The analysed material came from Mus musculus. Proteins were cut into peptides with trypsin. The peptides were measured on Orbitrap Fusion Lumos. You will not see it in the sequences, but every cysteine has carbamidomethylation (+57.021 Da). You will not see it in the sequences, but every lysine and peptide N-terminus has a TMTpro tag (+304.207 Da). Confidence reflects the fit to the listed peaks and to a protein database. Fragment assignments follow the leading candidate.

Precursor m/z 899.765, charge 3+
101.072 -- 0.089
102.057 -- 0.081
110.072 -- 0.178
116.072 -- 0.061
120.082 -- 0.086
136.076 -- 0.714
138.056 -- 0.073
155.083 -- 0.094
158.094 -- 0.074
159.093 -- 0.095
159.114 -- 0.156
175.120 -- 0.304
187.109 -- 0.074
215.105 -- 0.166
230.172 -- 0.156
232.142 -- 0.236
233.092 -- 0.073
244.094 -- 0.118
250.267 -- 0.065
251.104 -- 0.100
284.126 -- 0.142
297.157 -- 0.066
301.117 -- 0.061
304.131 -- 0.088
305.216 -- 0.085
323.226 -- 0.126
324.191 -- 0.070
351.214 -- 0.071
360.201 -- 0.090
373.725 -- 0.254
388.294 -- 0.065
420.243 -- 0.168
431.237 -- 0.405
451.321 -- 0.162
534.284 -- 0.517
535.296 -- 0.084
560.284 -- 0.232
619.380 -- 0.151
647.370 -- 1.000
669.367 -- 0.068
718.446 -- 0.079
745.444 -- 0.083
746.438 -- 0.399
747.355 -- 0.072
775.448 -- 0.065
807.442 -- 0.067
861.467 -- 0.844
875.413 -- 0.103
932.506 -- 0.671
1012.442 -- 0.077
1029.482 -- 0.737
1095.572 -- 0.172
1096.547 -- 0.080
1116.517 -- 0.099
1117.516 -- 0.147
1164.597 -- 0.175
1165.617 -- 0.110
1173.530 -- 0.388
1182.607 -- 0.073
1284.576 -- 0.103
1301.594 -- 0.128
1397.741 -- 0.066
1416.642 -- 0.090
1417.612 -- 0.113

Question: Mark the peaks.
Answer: [(647.370, "b3"), (861.467, "b5"), (1029.482, "y9"), (136.076, "imm(Y)"), (932.506, "b6"), (534.284, "b2"), (431.237, "y4"), (746.438, "b4"), (1173.530, "y11"), (175.120, "y1"), (232.142, "y2"), (560.284, "y5"), (1164.597, "b8-H2O"), (1095.572, "b7"), (420.243, "b1"), (215.105, "VD internal"), (159.114, "SV-CO internal"), (619.380, "a3"), (284.126, "PGE internal"), (1301.594, "y12"), (244.094, "DQ internal"), (1284.576, "y12-NH3"), (875.413, "y7"), (251.104, "YS internal"), (1116.517, "y10"), (159.093, "imm(W)"), (155.083, "PG internal"), (1416.642, "y13"), (360.201, "y3"), (101.072, "imm(Q)"), (305.216, "intact tag"), (102.057, "imm(E)"), (718.446, "a4"), (1012.442, "y9-NH3"), (187.109, "SV internal"), (158.094, "y1-NH3"), (1182.607, "b8"), (233.092, "YS-H2O internal"), (301.117, "DQG internal")]

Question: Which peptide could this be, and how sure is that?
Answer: DNLVDAYSVDQGSPGEWEAQGR (very strong)

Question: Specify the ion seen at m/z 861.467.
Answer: Ion b5 is the peak at m/z 861.467: the first 5 residues (DNLVD), charge 1+.

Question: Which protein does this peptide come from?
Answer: Sulfhydryl oxidase 2 (Qsox2, Q3TMX7), residues 559 to 580.

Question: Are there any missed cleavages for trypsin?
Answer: No missed cleavages.